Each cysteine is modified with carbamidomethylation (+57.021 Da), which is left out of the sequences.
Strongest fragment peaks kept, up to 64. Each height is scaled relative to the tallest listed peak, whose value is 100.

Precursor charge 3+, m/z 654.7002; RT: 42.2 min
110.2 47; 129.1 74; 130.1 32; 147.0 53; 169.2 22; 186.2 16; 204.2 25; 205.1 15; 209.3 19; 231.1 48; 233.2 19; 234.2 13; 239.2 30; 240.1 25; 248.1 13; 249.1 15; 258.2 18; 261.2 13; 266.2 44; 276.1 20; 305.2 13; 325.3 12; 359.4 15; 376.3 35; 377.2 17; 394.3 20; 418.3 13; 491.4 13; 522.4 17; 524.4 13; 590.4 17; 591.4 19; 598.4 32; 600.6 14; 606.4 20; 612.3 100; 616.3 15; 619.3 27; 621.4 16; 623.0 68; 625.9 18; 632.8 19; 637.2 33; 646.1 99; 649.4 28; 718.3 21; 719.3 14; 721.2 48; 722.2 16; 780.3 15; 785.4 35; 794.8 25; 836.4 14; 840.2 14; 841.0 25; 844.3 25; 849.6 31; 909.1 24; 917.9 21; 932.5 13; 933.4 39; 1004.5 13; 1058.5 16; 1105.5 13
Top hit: unknown
Precursor neutral mass: 1961.079 Da

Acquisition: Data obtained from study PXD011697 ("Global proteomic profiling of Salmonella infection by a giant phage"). The sample: organism: Salmonella enterica serovar Typhimurium; material: cells; medium: M9CA medium with glucose. For digestion, trypsin was used. For these measurements the instrument was Orbitrap Fusion Lumos. Fragment tolerance: 0.5 m/z.